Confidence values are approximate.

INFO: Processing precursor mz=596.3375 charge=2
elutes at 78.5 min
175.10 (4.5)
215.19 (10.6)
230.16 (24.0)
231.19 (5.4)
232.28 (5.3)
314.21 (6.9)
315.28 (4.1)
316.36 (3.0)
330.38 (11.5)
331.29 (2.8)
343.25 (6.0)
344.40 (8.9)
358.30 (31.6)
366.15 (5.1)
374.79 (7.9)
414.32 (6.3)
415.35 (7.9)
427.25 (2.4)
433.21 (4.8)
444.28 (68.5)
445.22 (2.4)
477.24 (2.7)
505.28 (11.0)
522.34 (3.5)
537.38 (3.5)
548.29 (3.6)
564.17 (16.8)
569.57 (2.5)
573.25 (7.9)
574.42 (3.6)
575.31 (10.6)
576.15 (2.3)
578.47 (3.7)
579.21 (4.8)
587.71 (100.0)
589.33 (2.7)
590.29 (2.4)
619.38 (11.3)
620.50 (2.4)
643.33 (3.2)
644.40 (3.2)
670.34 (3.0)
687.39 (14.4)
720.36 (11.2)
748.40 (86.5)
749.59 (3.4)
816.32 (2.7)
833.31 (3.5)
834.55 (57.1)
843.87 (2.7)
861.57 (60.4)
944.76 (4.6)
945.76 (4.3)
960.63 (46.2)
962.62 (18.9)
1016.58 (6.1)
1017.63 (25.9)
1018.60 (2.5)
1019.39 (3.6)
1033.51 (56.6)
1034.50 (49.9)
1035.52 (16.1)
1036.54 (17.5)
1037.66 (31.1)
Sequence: [TMT6plex]-QFNELVGR - 0.99
PTMs: a TMT 6/10/11-plex tag on the N-terminus
Theoretical neutral mass: 1190.6611 Da
Mass error: -0.5 ppm
Bonds covered: 7 of 7
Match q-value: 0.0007
Protein match: Maspardin (PAPYR_4260, A0ABQ8UPT6)
Location: 70-77
Organism: Paratrimastix pyriformis
Observed mass: 1190.660 Da
Matched peaks: y1 (175.10), y3 (331.29), y4 (444.28), y6 (687.39), y6++ (344.40), y7 (834.55), b1 (358.30), b2 (505.28), b3 (619.38), b4 (748.40), b5 (861.57), b6 (960.63), b7 (1017.63), y2-NH3 (215.19), y3-NH3 (314.21), y4-NH3 (427.25), y6-NH3 (670.34), a1 (330.38), a4 (720.36), prec-H2O++ (587.71), y4 iso1 (445.22), b3 iso1 (620.50), b4 iso1 (749.59), b7 iso1 (1018.60)

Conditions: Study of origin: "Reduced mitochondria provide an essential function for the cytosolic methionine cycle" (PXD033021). The material is from Paratrimastix pyriformis. The study maps the subcellular proteome of the free-living anaerobic flagellate Paratrimastix pyriformis, which has reduced mitochondria, using LOPIT. Differential centrifugation fractions were TMT-labelled, pooled into one multiplex and split into high-pH reversed-phase fractions, to assign proteins to organelles including those of one-carbon folate metabolism. Sample conditions: material: cells; tmt channels: differential centrifugation subcellular fractions (LOPIT). Cleavage enzyme: trypsin. Precursors were fragmented using CID; instrument: Orbitrap Fusion. MS2 resolution: low (0.5 m/z tolerance).